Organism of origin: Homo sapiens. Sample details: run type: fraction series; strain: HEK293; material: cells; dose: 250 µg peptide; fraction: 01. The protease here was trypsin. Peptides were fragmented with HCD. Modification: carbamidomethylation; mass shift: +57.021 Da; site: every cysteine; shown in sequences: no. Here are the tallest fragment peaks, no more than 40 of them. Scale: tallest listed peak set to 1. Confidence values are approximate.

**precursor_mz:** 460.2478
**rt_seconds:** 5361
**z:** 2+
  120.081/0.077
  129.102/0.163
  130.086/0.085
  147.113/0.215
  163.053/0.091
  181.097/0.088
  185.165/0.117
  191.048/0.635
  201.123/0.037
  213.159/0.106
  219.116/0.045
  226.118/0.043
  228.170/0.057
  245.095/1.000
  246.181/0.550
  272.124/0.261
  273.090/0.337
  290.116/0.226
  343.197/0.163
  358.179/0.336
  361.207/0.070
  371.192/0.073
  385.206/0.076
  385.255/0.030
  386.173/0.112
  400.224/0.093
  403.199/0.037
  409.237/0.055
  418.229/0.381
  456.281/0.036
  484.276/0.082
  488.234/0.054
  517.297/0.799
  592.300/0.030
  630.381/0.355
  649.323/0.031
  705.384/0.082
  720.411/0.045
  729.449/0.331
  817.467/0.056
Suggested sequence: (+43.01)-M(+15.99)VLVGDVK
Assignment confidence: confident, 99%
PTMs: carbamylation on the N-terminus and oxidation on M1
Intensity explained: 65%
Neutral mass: 918.481 Da
Fragment annotation: 147.113 y1 +K; 246.181 y2 +V; 361.207 y3 +D; 418.229 y4 +G; 517.297 y5 +V; 630.381 y6 +L; 729.449 y7 +V; 191.048 b1 +(+43.01)-M(+15.99); 290.116 b2 +V; 403.199 b3 +L; 129.102 y1-H2O; 130.086 y1-NH3; 228.170 y2-H2O; 343.197 y3-H2O; 226.118 b2-CH4SO; 163.053 a1; 185.165 internal-VL-CO; 213.159 internal-VL; 272.124 internal-VGD; 371.192 internal-VGDV; 385.206 internal-LVGD